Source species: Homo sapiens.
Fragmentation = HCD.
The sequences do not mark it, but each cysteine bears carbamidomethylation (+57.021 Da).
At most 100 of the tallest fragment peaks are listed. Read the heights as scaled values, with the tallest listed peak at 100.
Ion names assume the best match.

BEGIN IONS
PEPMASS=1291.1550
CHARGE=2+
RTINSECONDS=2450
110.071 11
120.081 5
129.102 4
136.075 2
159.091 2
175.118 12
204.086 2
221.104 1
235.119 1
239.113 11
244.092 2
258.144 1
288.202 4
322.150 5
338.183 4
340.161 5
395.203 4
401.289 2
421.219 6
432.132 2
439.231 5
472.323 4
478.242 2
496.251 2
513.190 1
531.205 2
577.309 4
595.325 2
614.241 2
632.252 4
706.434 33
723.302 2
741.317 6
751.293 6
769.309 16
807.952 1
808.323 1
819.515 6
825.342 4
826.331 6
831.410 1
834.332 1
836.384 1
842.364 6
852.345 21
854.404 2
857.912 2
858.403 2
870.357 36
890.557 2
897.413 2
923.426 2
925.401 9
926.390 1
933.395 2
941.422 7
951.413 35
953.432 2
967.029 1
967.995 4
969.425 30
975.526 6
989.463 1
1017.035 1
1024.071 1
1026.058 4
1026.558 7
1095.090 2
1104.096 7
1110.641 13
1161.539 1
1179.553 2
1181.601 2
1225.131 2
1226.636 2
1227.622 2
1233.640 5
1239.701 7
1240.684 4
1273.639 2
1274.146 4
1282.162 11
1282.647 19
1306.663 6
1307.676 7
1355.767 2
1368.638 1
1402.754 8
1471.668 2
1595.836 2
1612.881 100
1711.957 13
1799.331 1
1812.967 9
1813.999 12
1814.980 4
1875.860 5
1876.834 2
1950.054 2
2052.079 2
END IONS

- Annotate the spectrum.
  175.118 (y1), 288.202 (y2), 401.289 (y3), 472.323 (y4), 706.434 (y6), 819.515 (y7), 890.557 (y8), 1110.641 (y10), 1402.754 (y12), 1612.881 (y14), 1711.957 (y15), 1950.054 (y17), 975.526 (y17++), 1026.058 (y18++), 1104.096 (y20++), 1233.640 (y23++), 432.132 (b5), 531.205 (b6), 632.252 (b7), 769.309 (b8), 870.357 (b9), 969.425 (b10), 1179.553 (b12), 1471.668 (b14), 1875.860 (b18), 1595.836 (y14-NH3), 967.029 (y17-NH3++), 1095.090 (y20-H2O++), 1181.601 (y22-NH3++), 1225.131 (y23-NH3++), 513.190 (b6-H2O), 614.241 (b7-H2O), 751.293 (b8-H2O), 852.345 (b9-H2O), 951.413 (b10-H2O), 1161.539 (b12-H2O), 741.317 (a8), 842.364 (a9), 1282.162 (p-H2O++), 1282.647 (p-NH3++), 221.104 (internal-TH-H2O), 235.119 (internal-PH), 239.113 (internal-TH), 258.144 (internal-GVT), 322.150 (internal-THT-H2O), 338.183 (internal-VTH), 340.161 (internal-THT), 395.203 (internal-GVTH), 439.231 (internal-VTHT), 110.071 (H immonium), 136.075 (Y immonium), 1026.558 (y18++ 13C)

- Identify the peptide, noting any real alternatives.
  DSGDGVTHTVPIYEGYALPHAILR, probability 0.99